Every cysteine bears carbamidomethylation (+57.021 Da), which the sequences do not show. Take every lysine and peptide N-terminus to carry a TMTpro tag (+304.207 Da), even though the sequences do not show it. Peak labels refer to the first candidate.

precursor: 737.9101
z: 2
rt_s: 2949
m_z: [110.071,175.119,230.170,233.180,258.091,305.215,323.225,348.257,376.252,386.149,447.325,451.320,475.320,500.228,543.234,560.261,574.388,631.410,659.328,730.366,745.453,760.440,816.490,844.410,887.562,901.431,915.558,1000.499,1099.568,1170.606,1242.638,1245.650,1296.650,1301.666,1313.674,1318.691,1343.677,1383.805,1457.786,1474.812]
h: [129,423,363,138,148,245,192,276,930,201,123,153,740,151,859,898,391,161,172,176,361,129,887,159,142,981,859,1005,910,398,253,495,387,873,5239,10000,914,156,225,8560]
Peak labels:
m/z 175.119: y1
m/z 560.261: y5
m/z 659.328: y6
m/z 730.366: y7
m/z 844.410: y8
m/z 901.431: y9
m/z 1000.499: y10
m/z 1099.568: y11
m/z 376.252: b1
m/z 475.320: b2
m/z 574.388: b3
m/z 631.410: b4
m/z 745.453: b5
m/z 816.490: b6
m/z 915.558: b7
m/z 543.234: y5-NH3
m/z 348.257: a1
m/z 447.325: a2
m/z 887.562: a7
m/z 1474.812: precursor
m/z 386.149: int PCGA
m/z 305.215: whole tag
Best candidate: AVVGNAVPCGAR, 99%
PTMs: only the fixed ones
Elemental formula: C56[13C]7H108N18[15N]2O18S
Mass error: +0.7 ppm
Intensity explained: 49%
Cleavages seen: 8 of 11
From protein: Endoplasmic reticulum transmembrane helix translocase (Atp13a1, A6KAB6)
Position in protein: 2-13
Taxon: Rattus norvegicus
Order not shown by the fragments: P8-A11

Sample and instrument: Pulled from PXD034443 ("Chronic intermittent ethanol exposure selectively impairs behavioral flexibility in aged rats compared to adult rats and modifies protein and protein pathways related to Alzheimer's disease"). The biological source of the sample is Rattus norvegicus. Sample conditions: material: hippocampus; time: young adult (8 weeks old at start); tmt mix: ethanol gavage and water gavage rats; fraction: 4. Enzyme used for proteolysis: trypsin. MS instrument: Q Exactive HF.